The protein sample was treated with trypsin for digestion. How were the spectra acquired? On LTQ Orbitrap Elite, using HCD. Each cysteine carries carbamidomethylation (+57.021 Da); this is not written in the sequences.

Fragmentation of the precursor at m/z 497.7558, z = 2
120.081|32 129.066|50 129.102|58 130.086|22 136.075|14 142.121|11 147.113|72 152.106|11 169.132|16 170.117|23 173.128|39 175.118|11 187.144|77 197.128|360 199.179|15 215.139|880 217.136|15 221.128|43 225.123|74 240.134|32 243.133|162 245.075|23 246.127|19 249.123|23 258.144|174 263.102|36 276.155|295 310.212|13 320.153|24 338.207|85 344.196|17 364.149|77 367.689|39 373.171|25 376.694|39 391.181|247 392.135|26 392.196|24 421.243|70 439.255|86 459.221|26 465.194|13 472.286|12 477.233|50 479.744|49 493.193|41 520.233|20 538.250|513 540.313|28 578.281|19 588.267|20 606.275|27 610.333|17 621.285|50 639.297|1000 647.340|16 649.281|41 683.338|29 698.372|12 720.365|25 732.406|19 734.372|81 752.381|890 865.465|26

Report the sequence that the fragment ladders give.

The precursor is at m/z 497.7558, its charge is 2+, and its neutral mass is 993.497 Da.

y ions read from the C-terminal end; the starting point is water plus a proton (19.018):
y1 147.113: +128.095 = K
y2 276.155: +129.042 = E
y3 391.181: +115.026 = D
y4 538.250: +147.069 = F
y5 639.297: +101.047 = T
y6 752.381: +113.084 = L/I
y7 865.465: +113.084 = L/I
What is left from the last y ion to MH+: 129.04 = E

The matched sequence, EILTFDEK, has a theoretical mass of 993.502 Da. The masses do not tell L from I, so that choice is not read from the ladders.

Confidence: 99%
Peak identities:
y5 639.297
y6 752.381
a2 215.139
y4 538.250
y2 276.155
y3 391.181
y2-H2O 258.144
b2 243.133
b4-H2O 439.255
b3-H2O 338.207
y6-H2O 734.372
int. TFD 364.149
b2-H2O 225.123
y1 147.113
y1-H2O 129.102
int. LTFD 477.233
y5-H2O 621.285
int. TF-CO 221.128
int. TFDE 493.193
y6++ 376.694
y6-H2O++ 367.689
int. FD 263.102
immonium F 120.081
y7 865.465
y3-H2O 373.171
y5++ 320.153
int. DE 245.075
int. TF 249.123
y1-NH3 130.086